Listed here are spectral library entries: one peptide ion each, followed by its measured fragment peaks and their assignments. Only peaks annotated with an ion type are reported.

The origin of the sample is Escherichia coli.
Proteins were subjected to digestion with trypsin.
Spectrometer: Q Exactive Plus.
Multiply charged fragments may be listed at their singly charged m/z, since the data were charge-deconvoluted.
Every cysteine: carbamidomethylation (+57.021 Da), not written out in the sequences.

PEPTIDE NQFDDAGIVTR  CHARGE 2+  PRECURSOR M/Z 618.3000
101.072;39 Imm-Q
120.081;42 Imm-F
129.065;23 internal AG
175.120;53 y1
201.123;36 internal VT
215.115;15 a2
226.082;246 b2-NH3
243.109;415 b2
276.135;15 internal QF
276.166;97 y2
375.235;196 y3
390.177;88 b3
545.342;219 y5
616.373;201 y6
731.400;213 y7
846.431;513 y8
993.500;999 y9
1103.557;79 y10-H2O
How sure: very likely, 90%

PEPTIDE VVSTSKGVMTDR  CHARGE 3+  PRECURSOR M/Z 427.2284
161.092;69 internal ST-CO
171.076;19 internal ST-H2O
171.149;582 a2
175.119;119 y1
187.108;15 internal VS
189.087;15 internal ST
198.123;21 internal SK-H2O
199.144;110 b2
216.134;118 internal SK
391.193;20 y3
497.751;60 y9^2+
522.234;146 y4
581.800;21 y11-H2O^2+
582.294;15 y11-NH3^2+
621.298;38 y5
678.324;616 y6
806.419;137 y7
893.450;333 y8
1063.516;97 y10-H2O
1081.531;999 y10
1180.599;247 y11
How sure: near certain, 99%

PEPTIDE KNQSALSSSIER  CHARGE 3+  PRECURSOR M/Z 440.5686
102.055;53 Imm-E
173.129;71 internal LS-CO
175.119;592 y1
201.124;44 internal LS
220.616;119 b4-H2O^2+
304.161;253 y2
417.247;213 y3
504.278;524 y4
511.261;102 b5-H2O
512.247;117 b5-NH3
529.273;976 b5
591.309;549 y5
678.343;999 y6
791.427;66 y7
How sure: near certain, 99%

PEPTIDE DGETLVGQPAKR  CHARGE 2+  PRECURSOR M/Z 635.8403
175.120;118 y1
302.097;97 b3
403.145;185 b4
471.308;105 y4
485.300;146 y9^2+
498.222;107 b5-H2O
516.239;87 b5
626.829;108 p-H2O^2+
656.379;999 y6
755.453;666 y7
868.530;206 y8
How sure: near certain, 99%

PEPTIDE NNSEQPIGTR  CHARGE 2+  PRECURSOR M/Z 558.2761
101.072;53 Imm-Q
175.119;45 y1
212.067;206 b2-NH3
229.094;331 b2
298.116;52 b3-H2O
299.098;73 b3-NH3
316.124;63 b3
333.188;161 y3
427.157;27 b4-H2O
543.326;999 y5
654.360;50 y6-NH3
671.388;331 y6
800.423;390 y7
887.460;525 y8
How sure: near certain, 99%

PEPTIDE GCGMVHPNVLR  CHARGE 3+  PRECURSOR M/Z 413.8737
110.072;494 Imm-H
161.074;60 internal GM-CO
175.119;180 y1
189.069;120 internal GM
190.064;116 a2
209.139;23 internal VH-CO
218.059;107 b2
237.134;80 internal VH
299.688;166 y5^2+
425.197;131 internal GMVH
483.268;39 y8^2+
501.315;120 y4
598.367;999 y5
735.426;399 y6
1022.557;647 y9
How sure: near certain, 99%